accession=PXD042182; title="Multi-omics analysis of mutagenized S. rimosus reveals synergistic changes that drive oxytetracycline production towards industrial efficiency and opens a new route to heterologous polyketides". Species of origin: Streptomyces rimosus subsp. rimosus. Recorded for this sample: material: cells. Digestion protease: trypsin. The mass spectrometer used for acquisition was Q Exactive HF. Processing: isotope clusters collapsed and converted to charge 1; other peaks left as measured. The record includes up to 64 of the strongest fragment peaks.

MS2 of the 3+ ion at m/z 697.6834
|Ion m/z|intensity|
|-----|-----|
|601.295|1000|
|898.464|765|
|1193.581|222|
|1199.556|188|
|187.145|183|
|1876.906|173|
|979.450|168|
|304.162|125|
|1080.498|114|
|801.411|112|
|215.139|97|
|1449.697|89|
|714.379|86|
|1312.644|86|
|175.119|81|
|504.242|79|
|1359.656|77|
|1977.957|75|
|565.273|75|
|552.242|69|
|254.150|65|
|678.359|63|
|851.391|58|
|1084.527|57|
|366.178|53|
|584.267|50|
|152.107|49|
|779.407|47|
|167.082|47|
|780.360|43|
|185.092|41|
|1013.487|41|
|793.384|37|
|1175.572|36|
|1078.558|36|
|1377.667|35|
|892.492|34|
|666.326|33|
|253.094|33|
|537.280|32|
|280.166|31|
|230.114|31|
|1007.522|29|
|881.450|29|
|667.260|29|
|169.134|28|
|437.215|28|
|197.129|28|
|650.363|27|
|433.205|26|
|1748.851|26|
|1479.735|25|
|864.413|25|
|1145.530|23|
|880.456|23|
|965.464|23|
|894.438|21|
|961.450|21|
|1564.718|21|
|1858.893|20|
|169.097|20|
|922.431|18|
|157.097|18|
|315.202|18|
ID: LTGAALDHIDADPSLPAEER (very high, 99%)
Molecular formula: C89H143N25O33; Calculated monoisotopic mass: 2090.0280 Da; Protein match: Uncharacterized protein (SRIMR7_14645, A0ABY3YZG7); Protein positions: 32-51; Residues whose order the peaks leave open: G3-A4, A5-L6
Assignments: 157.097 (PS-28 internal), 167.082 (PS-18 internal), 169.097 (PA internal), 175.119 (y1), 185.092 (PS internal), 187.145 (a2), 197.129 (b2-18), 215.139 (b2), 230.114 (TGA internal), 253.094 (DH internal), 254.150 (b3-18), 304.162 (y2), 366.178 (LDH internal), 433.205 (y3), 437.215 (ALDH internal), 504.242 (y4), 584.267 (y5-17), 601.295 (y5), 714.379 (y6), 779.407 (b8), 801.411 (y7), 880.456 (y8-18), 892.492 (b9), 894.438 (b18^2), 898.464 (y8), 1007.522 (b10), 1013.487 (y9), 1078.558 (b11), 1084.527 (y10), 1175.572 (b12-18), 1193.581 (b12), 1199.556 (y11), 1312.644 (y12), 1359.656 (b14-18), 1377.667 (b14), 1449.697 (y13), 1564.718 (y14), 1748.851 (y16), 1858.893 (y18-18), 1876.906 (y18), 1977.957 (y19)